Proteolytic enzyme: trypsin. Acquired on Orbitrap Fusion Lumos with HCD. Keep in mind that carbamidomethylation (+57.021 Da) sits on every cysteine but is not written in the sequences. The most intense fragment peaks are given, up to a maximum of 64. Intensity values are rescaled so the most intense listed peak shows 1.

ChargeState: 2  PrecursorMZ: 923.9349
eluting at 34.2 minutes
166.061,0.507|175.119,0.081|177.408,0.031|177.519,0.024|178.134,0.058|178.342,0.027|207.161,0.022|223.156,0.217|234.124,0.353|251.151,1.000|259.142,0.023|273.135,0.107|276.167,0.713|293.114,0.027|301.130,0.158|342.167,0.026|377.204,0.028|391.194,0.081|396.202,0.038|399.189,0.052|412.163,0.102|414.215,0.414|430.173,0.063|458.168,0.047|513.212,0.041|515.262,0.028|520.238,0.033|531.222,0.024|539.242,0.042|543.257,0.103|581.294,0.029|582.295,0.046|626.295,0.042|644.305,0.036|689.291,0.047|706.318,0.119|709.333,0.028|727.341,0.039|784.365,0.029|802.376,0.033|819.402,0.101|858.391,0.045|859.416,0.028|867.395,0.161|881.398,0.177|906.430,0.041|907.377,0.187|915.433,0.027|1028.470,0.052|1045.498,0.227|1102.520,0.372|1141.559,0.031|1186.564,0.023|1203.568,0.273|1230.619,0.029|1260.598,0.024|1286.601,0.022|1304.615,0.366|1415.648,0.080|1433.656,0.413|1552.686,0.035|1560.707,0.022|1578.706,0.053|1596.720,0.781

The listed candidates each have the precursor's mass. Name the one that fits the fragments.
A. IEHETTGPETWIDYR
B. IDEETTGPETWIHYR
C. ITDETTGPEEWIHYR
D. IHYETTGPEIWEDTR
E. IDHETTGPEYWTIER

Answer D: IHYETTGPEIWEDTR.

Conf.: confident, 99%
Fragment annotation:
175.119: y1
223.156: a2
251.151: b2
259.142: y2-NH3
273.135: internal HY-CO
276.167: y2
293.114: internal YE
301.130: internal HY
391.194: y3
396.202: b3-H2O
412.163: internal HYE-H2O
414.215: b3
430.173: internal HYE
515.262: a4
520.238: y4
531.222: internal HYET
543.257: b4
626.295: b5-H2O
644.305: b5
689.291: y5-NH3
706.318: y5
727.341: b6-H2O
784.365: b7-H2O
802.376: b7
819.402: y6
858.391: y14-H2O++
867.395: y14++
1028.470: b9
1045.498: y8
1102.520: y9
1141.559: b10
1203.568: y10
1286.601: y11-H2O
1304.615: y11
1415.648: y12-H2O
1433.656: y12
1578.706: y13-H2O
1596.720: y13